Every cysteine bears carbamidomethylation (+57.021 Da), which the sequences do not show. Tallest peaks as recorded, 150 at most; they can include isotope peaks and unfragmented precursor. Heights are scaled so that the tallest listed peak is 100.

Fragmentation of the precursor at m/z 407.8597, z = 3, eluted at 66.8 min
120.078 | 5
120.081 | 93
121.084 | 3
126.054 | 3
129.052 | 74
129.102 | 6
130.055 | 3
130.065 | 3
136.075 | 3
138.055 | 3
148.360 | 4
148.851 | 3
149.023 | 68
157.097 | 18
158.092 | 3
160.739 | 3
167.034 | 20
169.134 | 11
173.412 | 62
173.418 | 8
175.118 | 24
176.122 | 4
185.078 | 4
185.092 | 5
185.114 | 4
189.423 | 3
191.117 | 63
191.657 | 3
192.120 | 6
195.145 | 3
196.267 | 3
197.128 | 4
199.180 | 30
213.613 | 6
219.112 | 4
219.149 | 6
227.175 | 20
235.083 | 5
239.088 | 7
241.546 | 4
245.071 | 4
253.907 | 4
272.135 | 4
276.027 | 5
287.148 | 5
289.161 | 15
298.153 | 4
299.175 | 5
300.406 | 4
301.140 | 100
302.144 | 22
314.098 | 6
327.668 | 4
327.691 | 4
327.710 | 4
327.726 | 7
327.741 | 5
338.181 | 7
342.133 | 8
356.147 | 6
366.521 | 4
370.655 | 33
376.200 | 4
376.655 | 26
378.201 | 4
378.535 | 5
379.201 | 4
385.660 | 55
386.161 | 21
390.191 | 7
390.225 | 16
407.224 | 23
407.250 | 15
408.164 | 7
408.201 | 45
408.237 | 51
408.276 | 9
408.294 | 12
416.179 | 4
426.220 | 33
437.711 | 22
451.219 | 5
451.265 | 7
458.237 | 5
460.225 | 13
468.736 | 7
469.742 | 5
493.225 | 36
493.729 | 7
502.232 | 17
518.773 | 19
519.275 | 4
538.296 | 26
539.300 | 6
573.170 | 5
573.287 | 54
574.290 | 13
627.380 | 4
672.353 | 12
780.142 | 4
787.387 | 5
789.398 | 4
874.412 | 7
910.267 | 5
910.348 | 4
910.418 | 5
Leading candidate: AFESDVFHNR, 99%
PTMs: none; Calculated monoisotopic mass: 1220.5574 Da; Precursor mass error: -0.1 ppm; Intensity explained: 29%; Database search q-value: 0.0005; Residues whose order the peaks leave open: A1-F2
Matched peaks: 120.081 is imm(F); 121.084 is imm(F) iso1; 158.092 is y1-NH3; 175.118 is y1; 176.122 is y1 iso1; 191.117 is a2; 192.120 is a2 iso1; 213.613 is y3++; 219.112 is b2; 272.135 is y2-NH3; 287.148 is y4++; 289.161 is y2; 426.220 is y3; 437.711 is y7++; 493.225 is y8-H2O++; 493.729 is y8-H2O++ iso1; 502.232 is y8++; 573.287 is y4; 574.290 is y4 iso1; 672.353 is y5; 787.387 is y6; 874.412 is y7

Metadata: In terms of species, the sample is from Homo sapiens. Experimental condition: material: cells; extract: tryptic digest, VVA lectin enrichment (Tn glycopeptides). Protease used: trypsin. The instrument was Orbitrap Fusion, and the fragmentation method was HCD.